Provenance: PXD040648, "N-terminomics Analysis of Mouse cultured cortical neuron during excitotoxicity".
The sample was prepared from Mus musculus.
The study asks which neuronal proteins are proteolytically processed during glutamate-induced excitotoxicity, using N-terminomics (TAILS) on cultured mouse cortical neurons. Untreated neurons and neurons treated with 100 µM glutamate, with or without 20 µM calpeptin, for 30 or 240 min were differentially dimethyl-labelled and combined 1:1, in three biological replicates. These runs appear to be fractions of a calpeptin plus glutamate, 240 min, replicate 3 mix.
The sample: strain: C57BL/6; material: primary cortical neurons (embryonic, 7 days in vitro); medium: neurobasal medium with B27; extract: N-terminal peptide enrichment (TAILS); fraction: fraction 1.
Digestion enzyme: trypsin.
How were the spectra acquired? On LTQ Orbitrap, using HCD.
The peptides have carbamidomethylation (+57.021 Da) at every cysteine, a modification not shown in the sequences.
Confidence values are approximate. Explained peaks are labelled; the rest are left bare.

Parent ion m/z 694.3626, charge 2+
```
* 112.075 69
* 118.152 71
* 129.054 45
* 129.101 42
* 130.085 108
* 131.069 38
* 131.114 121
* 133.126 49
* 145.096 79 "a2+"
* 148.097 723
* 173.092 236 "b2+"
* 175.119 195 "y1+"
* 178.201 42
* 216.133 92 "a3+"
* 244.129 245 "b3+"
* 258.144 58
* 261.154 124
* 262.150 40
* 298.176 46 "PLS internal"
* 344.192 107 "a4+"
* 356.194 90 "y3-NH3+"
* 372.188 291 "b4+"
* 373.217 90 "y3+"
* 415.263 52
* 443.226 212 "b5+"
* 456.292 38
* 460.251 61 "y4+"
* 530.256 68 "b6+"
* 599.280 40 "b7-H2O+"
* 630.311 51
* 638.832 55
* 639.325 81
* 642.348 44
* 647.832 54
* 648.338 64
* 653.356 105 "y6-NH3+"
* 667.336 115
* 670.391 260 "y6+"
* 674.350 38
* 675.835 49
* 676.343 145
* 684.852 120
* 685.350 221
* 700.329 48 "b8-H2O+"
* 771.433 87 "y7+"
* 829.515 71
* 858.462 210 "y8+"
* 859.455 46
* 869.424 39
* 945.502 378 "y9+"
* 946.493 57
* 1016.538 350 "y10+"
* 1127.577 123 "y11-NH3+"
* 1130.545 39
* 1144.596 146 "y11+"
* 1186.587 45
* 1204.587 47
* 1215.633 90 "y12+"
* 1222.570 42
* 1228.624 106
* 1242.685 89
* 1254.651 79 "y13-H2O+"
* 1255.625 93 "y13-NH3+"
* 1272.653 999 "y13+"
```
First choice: (+28.03)-SGAQASSTPLSPTR - 0.90
Calculated mass: 1386.7103 Da; Precursor mass error: +0.2 ppm; Backbone bonds with an ion: 11 of 13; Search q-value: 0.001; Source protein: Prelamin-A/C (Lmna, P48678); Position in protein: 12-25; Protein's organism: Mus musculus; Residues whose order the peaks leave open: P9-L10, P12-T13